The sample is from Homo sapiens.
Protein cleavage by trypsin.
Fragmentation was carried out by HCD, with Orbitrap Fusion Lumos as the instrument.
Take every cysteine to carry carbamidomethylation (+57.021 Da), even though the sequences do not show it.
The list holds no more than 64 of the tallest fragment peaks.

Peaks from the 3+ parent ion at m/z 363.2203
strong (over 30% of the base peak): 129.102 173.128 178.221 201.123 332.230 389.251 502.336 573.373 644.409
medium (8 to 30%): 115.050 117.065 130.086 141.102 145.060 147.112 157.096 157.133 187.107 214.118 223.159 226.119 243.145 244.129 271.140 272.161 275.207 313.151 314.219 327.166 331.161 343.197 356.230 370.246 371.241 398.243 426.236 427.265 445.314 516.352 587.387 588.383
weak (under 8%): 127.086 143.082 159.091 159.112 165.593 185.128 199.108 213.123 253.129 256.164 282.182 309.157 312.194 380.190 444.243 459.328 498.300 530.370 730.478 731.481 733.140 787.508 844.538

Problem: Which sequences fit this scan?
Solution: {"SGVSLAALK(gg)K": "99%"}

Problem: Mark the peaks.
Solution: [(389.251, "y2"), (129.102, "y1-H2O"), (644.409, "y5"), (573.373, "y4"), (502.336, "y3"), (244.129, "b3"), (145.060, "b2"), (313.151, "b4-H2O"), (147.112, "y1"), (117.065, "a2"), (427.265, "int ALK(gg)"), (371.241, "y2-H2O"), (226.119, "b3-H2O"), (426.236, "b5-H2O"), (331.161, "b4"), (130.086, "y1-NH3"), (272.161, "int SLA"), (343.197, "int SLAA"), (256.164, "int LAA"), (844.538, "y7"), (444.243, "b5"), (498.300, "int AALK(gg)"), (282.182, "y7^3+")]